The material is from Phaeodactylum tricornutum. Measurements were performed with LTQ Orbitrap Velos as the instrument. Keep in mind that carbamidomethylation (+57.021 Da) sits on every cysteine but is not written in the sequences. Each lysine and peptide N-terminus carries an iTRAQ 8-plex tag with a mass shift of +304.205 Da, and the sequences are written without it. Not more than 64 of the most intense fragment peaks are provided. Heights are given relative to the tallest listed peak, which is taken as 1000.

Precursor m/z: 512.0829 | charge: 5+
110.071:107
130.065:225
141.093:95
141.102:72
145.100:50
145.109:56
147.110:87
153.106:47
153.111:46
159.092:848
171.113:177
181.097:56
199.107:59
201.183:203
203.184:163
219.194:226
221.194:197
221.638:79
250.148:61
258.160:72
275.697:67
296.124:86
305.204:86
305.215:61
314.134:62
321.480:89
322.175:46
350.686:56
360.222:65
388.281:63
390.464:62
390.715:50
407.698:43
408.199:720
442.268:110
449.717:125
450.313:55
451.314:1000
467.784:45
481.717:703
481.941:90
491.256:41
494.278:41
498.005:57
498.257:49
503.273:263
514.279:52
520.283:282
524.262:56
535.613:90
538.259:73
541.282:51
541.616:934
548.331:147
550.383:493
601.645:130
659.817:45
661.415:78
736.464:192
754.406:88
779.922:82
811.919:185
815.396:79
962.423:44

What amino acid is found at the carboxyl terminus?
The residue is lysine (K).

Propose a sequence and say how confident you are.
HGGSGDM(ox)LKDPTWVK, probability 99%

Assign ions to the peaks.
mz,ion
451.314,y1
541.616,b10+++
159.092,W immonium
408.199,b6++
481.717,b7++
550.383,y2
503.273,b9+++
736.464,y3
811.919,b10++
171.113,internal-PT-CO
548.331,internal-KD
442.268,b1
110.071,H immonium
754.406,b9++
296.124,internal-DPT-H2O
221.638,b1++
815.396,b6
661.415,internal-LKD
538.259,b8++
275.697,y2++
360.222,y3-NH3++
314.134,internal-DPT
305.215,cleaved tag
250.148,b2++
199.107,internal-PT
350.686,b5++
181.097,internal-PT-H2O
322.175,b4++
467.784,y5++
962.423,b7

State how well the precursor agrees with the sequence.
The calculated m/z is 512.0860, so the error is -6.0 ppm.